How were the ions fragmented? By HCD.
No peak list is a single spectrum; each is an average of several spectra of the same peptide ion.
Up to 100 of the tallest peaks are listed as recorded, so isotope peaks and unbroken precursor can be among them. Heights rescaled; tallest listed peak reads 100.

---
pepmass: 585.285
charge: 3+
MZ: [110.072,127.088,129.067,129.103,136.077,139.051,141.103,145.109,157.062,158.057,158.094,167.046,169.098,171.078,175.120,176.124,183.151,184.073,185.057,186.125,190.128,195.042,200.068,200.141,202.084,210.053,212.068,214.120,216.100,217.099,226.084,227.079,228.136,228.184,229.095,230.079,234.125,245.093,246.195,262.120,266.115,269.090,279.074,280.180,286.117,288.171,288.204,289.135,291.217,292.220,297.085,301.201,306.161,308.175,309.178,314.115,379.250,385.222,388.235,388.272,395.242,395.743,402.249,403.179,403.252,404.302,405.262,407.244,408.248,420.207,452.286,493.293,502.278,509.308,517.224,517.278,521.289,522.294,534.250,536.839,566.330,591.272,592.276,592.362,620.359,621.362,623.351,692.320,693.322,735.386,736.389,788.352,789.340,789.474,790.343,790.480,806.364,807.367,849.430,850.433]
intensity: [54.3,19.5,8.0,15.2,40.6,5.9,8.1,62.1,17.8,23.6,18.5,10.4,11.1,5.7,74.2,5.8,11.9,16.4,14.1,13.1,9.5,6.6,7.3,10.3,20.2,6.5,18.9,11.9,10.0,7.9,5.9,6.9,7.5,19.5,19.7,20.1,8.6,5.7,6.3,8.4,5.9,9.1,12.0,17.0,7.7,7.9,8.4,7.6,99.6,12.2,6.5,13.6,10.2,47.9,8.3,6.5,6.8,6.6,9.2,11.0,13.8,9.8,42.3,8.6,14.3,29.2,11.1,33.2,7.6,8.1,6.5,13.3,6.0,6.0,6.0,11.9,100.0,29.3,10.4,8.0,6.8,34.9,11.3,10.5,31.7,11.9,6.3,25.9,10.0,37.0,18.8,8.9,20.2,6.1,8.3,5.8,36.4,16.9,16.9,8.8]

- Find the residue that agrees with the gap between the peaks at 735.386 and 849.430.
  The two peaks differ by 114.044; this matches asparagine (N), residue mass 114.043.

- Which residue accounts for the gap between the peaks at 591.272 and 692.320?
  That is a gap of 101.048, so it matches threonine (T) (residue mass 101.048).

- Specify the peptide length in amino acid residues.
  A total of 14 residues.

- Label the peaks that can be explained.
  y1 at 175.120, y2 at 306.161, y3 at 420.207, y4 at 534.250, y5 at 591.272, y6 at 692.320, y7 at 806.364, b1 at 308.175, b2 at 407.244, b3 at 521.289, b4 at 620.359, b5 at 735.386, b6 at 849.430, y1-NH3 at 158.094, y2-NH3 at 289.135, y3-NH3 at 403.179, y4-NH3 at 517.224, y7-H2O at 788.352, y7-NH3 at 789.340, a1 at 280.180, a2 at 379.250, a3 at 493.293, a4 at 592.362, int VN-CO at 186.125, int DN-CO at 202.084, int VN at 214.120, int NT at 216.100, int NN at 229.095, int DN at 230.079, int GNN at 286.117, imm. Y at 136.077, tag ion at 145.109, y1 13C at 176.124, b1 13C at 309.178, b2 13C at 408.248, b3 13C at 522.294, y5 13C at 592.276, b4 13C at 621.362, y6 13C at 693.322, b5 13C at 736.389, y7-NH3 13C at 790.343, y7 13C at 807.367, b6 13C at 850.433

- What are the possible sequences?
  [iTRAQ4plex]-YVNVDNVNTGNNMR - 99%

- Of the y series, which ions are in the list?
  y1, y2, y3, y4, y5, y6 and y7.

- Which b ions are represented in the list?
  b1, b2, b3, b4, b5 and b6.